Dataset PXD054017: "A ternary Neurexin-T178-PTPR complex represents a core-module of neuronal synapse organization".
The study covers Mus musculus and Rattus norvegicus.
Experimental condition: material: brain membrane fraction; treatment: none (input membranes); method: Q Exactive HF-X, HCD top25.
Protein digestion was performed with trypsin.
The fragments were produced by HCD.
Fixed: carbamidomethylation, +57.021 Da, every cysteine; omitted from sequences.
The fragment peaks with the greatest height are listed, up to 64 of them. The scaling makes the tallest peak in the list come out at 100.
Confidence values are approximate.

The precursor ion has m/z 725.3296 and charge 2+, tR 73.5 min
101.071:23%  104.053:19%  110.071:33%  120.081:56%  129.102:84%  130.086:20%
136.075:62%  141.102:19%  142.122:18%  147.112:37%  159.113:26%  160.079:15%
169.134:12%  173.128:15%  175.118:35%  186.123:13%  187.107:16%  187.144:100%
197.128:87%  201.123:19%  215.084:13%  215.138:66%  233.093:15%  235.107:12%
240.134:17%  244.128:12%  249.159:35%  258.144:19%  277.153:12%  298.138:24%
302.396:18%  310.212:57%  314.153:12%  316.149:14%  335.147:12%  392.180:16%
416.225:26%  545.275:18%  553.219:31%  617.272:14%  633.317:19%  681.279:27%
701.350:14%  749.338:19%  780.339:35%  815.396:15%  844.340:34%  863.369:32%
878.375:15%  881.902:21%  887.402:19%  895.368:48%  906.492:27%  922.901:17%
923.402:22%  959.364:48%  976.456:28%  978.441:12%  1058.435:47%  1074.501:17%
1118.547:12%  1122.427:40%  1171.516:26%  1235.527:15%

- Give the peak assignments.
  187.144 → a2
197.128 → b2-H2O
215.138 → b2
136.075 → Y immonium
310.212 → b3-H2O
959.364 → y7
895.368 → y7-CH4SO
1058.435 → y8-CH4SO
1122.427 → y8
780.339 → y6-CH4SO
175.118 → y1
844.340 → y6
553.219 → y4
681.279 → y5
1171.516 → y9-CH4SO
101.071 → Q immonium
104.053 → M immonium
392.180 → int LYD
1235.527 → y9
617.272 → y5-CH4SO
335.147 → y2

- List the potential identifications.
  ITLYDYQAM[+15.9949]CR
Est. probability: 99%

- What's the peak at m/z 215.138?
  The ion b2 gives the peak at m/z 215.138; it corresponds to the first 2 residues (IT), charge 1+.

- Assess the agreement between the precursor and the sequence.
  Since the calculated m/z is 725.3287, the error works out to +1.3 ppm.